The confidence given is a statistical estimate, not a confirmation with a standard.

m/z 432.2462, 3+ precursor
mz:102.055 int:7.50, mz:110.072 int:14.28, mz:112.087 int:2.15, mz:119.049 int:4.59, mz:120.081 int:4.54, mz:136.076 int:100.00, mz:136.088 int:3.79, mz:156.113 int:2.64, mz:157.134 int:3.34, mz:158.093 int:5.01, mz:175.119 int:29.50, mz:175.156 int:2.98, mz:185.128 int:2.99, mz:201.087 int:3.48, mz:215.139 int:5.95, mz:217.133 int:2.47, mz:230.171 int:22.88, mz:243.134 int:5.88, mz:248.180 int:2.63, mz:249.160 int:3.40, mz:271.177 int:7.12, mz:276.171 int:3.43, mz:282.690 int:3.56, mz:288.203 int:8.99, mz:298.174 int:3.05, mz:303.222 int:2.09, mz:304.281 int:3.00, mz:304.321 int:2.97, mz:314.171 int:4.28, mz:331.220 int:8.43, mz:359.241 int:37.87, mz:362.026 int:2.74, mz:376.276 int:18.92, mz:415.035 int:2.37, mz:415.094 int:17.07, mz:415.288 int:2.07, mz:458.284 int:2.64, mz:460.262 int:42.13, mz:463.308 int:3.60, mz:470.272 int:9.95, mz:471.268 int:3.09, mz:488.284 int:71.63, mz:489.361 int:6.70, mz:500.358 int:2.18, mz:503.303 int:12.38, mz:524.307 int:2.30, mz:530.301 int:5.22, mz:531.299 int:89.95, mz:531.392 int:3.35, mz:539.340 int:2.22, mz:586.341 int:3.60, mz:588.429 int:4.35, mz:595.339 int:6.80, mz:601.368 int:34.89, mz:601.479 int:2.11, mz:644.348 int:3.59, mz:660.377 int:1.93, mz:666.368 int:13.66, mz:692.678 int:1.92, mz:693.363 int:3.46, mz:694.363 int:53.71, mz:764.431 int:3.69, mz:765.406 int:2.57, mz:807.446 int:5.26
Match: [TMT6plex]-TEAYLEAIR
Estimated confidence: secure
Molecular formula: C55[13C]4H96N13[15N]O18
Intensity explained: 79%
Cleavages seen: 8 of 8
Source protein: Secretogranin-3 (Scg3, P47868)
Location: 408-416
Organism: Rattus norvegicus
Residues the ladder does not order: none
Annotation:
102.055,E immonium
112.087,R-NH3 immonium
136.076,Y immonium
157.134,internal-AI-CO
158.093,y(1)-NH3
175.119,y(1)
185.128,internal-AI
201.087,internal-EA
215.139,internal-LE-CO
230.171,cleaved tag
243.134,internal-LE
271.177,y(2)-NH3
288.203,y(2)
303.222,a(1)
314.171,internal-LEA
331.220,b(1)
359.241,y(3)
460.262,b(2)
470.272,y(4)-H2O
488.284,y(4)
503.303,a(3)
531.299,b(3)
601.368,y(5)
666.368,a(4)
694.363,b(4)
764.431,y(6)
807.446,b(5)

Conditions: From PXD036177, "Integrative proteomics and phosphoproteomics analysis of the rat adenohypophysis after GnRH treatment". Sample from Rattus norvegicus. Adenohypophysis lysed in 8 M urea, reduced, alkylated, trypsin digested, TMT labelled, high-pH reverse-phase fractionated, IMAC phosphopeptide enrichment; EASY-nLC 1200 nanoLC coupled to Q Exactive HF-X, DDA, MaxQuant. Sample conditions: material: adenohypophysis; multiplexed conditions: negative control and GnRH (gonadorelin) treated. Enzyme: trypsin. The peptide ions were fragmented by HCD.